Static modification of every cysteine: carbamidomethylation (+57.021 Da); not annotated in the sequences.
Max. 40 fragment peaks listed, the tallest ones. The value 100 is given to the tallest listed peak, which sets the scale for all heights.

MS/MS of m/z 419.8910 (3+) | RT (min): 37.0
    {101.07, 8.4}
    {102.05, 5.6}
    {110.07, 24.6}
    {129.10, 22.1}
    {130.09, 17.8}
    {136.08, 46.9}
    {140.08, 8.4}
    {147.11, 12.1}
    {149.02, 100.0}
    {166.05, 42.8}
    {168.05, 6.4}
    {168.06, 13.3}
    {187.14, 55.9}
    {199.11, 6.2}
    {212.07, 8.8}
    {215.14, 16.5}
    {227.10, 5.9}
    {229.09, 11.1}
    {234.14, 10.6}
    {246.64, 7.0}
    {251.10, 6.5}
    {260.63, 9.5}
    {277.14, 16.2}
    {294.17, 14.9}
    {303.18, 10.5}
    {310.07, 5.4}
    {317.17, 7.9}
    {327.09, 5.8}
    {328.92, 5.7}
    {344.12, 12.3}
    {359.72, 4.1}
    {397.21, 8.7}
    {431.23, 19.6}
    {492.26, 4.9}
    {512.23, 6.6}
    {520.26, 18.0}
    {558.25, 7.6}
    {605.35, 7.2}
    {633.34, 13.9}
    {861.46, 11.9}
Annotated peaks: y1+ = 147.11; y2+ = 234.14; y3+ = 397.21; y3++ = 199.11; y4+ = 512.23; b2+ = 294.17; b4+ = 520.26; b4++ = 260.63; b5+ = 633.34; b5++ = 317.17; b7+ = 861.46; b7++ = 431.23; y1-H2O+ = 129.10; y1-NH3+ = 130.09; b2-NH3+ = 277.14; a4+ = 492.26; a5+ = 605.35; immonium E = 102.05; immonium H = 110.07; immonium Y = 136.08
Putative peptide: HRPELIDYSK (0.99)
Precursor mass error: -0.1 ppm
Bonds covered: 7 of 9
Protein: Alpha-actinin, sarcomeric (Bma-atn-1, A0A4E9FQY1)
Precursor neutral mass: 1256.651 Da
Order not fixed by the main ion series: H1-R2, P3-E4

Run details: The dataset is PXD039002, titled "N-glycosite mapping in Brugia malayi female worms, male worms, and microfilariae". The sample derives from Brugia malayi. Recorded for this sample: material: whole worms; time: adult female; treatment: PNGase F deglycosylation in 18O water; extract: total tryptic peptides (no enrichment). Enzyme used for proteolysis: trypsin. Note that the data were acquired on Q Exactive with HCD fragmentation.